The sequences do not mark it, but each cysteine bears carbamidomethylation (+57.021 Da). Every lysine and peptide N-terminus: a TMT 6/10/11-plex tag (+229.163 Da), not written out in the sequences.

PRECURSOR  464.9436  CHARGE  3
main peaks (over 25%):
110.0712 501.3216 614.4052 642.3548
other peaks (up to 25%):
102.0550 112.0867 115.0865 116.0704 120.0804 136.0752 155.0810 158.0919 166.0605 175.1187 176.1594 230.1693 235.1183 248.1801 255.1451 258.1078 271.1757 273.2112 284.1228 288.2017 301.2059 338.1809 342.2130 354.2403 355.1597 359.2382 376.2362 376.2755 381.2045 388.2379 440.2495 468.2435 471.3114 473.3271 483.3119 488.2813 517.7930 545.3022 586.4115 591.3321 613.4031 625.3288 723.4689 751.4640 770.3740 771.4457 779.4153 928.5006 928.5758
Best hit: ASIIHPGEAIR (confidence 0.99)
Modifications: only the fixed ones | Error: +0.1 ppm | Precursor neutral mass: 1391.809 Da | Residues the ladder does not order: none
Ions assigned: {"y1+": 175.1187, "y2+": 288.2017, "y3+": 359.2382, "y4+": 488.2813, "y5+": 545.3022, "y6+": 642.3548, "y7+": 779.4153, "b1+": 301.2059, "b2+": 388.2379, "b3+": 501.3216, "b4+": 614.4052, "b5+": 751.4640, "b5++": 376.2362, "b8++": 517.7930, "y1-NH3+": 158.0919, "y2-NH3+": 271.1757, "y3-NH3+": 342.2130, "y6-NH3+": 625.3288, "y7-H2O++": 381.2045, "b3-H2O+": 483.3119, "a1+": 273.2112, "a3+": 473.3271, "a4+": 586.4115, "a5+": 723.4689, "internal PG": 155.0810, "internal HP": 235.1183, "internal GEA": 258.1078, "internal PGE": 284.1228, "internal PGEA": 355.1597, "internal PGEAI": 468.2435, "Imm-E": 102.0550, "Imm-H": 110.0712, "Imm-R-NH3": 112.0867, "tag ion": 230.1693}

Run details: The sample under study is from Nematostella vectensis. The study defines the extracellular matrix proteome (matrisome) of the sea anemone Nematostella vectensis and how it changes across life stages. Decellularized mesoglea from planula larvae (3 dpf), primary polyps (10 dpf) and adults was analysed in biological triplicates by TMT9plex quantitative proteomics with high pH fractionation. Sample details: material: decellularized mesoglea (extracellular matrix). Proteolysis: trypsin. Mass spectrometer: Q Exactive.